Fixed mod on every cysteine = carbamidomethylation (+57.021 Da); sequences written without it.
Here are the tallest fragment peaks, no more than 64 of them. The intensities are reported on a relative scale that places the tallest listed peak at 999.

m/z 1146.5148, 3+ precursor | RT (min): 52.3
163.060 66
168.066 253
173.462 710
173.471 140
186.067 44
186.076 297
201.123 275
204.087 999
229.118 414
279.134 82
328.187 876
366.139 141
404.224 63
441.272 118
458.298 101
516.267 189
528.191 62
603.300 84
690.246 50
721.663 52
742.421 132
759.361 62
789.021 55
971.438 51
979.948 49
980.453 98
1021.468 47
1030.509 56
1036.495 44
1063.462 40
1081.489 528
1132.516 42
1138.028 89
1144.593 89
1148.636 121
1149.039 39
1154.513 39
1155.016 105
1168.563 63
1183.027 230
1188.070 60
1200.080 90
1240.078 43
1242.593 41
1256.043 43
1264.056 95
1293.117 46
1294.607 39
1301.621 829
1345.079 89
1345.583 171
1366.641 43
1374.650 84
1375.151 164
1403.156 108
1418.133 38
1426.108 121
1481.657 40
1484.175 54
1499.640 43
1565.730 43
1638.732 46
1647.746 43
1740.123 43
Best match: DLVIPGWN[Glycan:HexNAc2Hex3Fuc1]SSYHCQPQITQR
Confidence: 90%
Mods: an N-glycan of composition HexNAc2Hex3Fuc1 on N8
Elemental formula: C145H225N33O61S
Monoisotopic mass: 3436.5239 Da
Cleavages seen: 6 of 19
Precursor neutral mass: 3436.523 Da
Order not shown by the fragments: D1-L2, P5-H12, C13-Q14, P15-I17, T18-R20
Fragment ions: 168.07 = ox HexNAc-2H2O, 186.08 = ox HexNAc-H2O, 201.12 = a2, 204.09 = ox HexNAc, 229.12 = b2, 328.19 = b3, 366.14 = ox HexHexNAc, 404.22 = y3, 441.27 = b4, 528.19 = ox Hex2HexNAc, 742.42 = y6, 971.44 = y16-NH3++, 979.95 = y16++, 980.45 = y16++ isotope, 1030.51 = y8, 1036.50 = y17++, 1200.08 = Y0++, 1301.62 = Y1++, 1374.65 = Y1+Fuc++, 1375.15 = Y1+Fuc++ isotope, 1403.16 = Y2++, 1484.18 = Y3++

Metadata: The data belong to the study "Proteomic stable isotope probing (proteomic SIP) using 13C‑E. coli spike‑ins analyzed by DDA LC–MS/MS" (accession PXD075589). Recorded for this sample: organism: mouse gut microbiome with Escherichia coli spike-in; material: feces peptides spiked with E. coli peptides; treatment: 13C-labeled E. coli peptide spike-in; dose: 2 atom% 13C. Enzyme: trypsin. Note that the data were acquired on Orbitrap Fusion with HCD fragmentation.